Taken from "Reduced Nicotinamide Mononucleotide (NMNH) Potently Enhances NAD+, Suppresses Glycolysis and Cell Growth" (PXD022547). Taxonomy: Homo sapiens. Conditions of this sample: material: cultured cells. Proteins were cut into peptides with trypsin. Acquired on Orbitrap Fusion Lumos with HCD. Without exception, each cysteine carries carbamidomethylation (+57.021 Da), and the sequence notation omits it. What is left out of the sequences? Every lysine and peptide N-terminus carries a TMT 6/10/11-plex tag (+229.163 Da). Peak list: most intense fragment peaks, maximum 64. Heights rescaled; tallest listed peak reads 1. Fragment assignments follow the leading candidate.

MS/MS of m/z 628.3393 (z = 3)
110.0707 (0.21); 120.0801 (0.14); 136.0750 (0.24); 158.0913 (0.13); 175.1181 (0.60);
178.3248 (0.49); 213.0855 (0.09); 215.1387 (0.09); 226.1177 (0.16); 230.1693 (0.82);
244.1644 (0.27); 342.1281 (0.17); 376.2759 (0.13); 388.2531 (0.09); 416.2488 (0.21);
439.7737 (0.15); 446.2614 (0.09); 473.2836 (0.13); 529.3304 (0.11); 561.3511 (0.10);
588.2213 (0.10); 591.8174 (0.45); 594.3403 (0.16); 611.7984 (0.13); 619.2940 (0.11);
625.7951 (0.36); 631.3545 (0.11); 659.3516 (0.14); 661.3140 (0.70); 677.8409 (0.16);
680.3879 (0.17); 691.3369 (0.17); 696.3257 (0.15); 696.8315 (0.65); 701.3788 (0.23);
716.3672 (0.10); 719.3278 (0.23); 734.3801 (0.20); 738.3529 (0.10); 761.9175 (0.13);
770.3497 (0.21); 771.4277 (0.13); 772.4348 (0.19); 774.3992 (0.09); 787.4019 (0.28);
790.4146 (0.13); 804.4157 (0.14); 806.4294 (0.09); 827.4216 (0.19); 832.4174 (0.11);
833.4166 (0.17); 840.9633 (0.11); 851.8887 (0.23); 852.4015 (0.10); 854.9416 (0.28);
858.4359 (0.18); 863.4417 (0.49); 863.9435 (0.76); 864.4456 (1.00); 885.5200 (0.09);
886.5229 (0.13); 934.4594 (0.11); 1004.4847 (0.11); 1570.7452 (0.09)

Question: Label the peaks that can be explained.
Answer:
m/z 175.1181: y1 +R
m/z 696.3257: y6
m/z 591.8174: y8²⁺ +KE
m/z 677.8409: y10²⁺ +GD
m/z 734.3801: y11²⁺ +I
m/z 416.2488: b1 +W
m/z 529.3304: b2 +I
m/z 701.3788: b4 +GD
m/z 594.3403: b6²⁺ +KE
m/z 680.3879: b8²⁺ +AT
m/z 761.9175: b9²⁺ +Y
m/z 790.4146: b10²⁺ +G
m/z 854.9416: b11²⁺ +E
m/z 158.0913: y1-NH3
m/z 388.2531: a1
m/z 659.3516: internal GDKE
m/z 136.0750: imm(Y)
m/z 230.1693: intact tag

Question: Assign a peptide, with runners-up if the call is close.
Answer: WIGDKEATYGER
How sure: confident, 99%
Also possible: none in contention

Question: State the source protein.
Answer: Ribonucleoside-diphosphate reductase subunit M2 (RRM2, P31350), residues 213 to 224.

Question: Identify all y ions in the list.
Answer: y1, y6, y8, y10 and y11.